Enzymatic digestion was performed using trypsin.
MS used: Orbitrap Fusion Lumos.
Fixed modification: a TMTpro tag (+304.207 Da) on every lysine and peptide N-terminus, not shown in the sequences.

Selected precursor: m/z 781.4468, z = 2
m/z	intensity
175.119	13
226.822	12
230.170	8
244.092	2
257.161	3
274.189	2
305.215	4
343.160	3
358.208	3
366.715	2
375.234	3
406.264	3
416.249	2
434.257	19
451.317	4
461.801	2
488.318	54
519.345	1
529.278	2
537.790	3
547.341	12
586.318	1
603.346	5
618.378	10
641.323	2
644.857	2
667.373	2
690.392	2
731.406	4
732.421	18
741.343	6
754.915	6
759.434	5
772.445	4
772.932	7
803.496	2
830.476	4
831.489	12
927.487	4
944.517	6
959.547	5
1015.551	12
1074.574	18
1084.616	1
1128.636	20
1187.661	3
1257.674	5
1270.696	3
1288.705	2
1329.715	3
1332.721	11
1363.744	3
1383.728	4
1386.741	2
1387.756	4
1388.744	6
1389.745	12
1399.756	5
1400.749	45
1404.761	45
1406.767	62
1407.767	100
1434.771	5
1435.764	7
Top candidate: ELANVQDLTVR, secure
Mods: only the fixed ones
Elemental formula: C61[13C]7H117N17[15N]2O22
Mass error: -0.4 ppm
Cleavages seen: 10 of 10
Measured neutral mass: 1560.879 Da
Order taken from the database: none
Assignments:
y1: 175.119
y2-17: 257.161
y2: 274.189
intact tag: 305.215
int(VQD): 343.160
y3-17: 358.208
y3: 375.234
a1: 406.264
b1: 434.257
y4: 488.318
a2: 519.345
b2: 547.341
y5-17: 586.318
y5: 603.346
b3: 618.378
y6: 731.406
b4: 732.421
precursor-18^2: 772.445
precursor-17^2: 772.932
a5: 803.496
y7: 830.476
b5: 831.489
y8-17: 927.487
y8: 944.517
b6: 959.547
y9: 1015.551
b7: 1074.574
y10: 1128.636
b8: 1187.661
b9-18: 1270.696
b9: 1288.705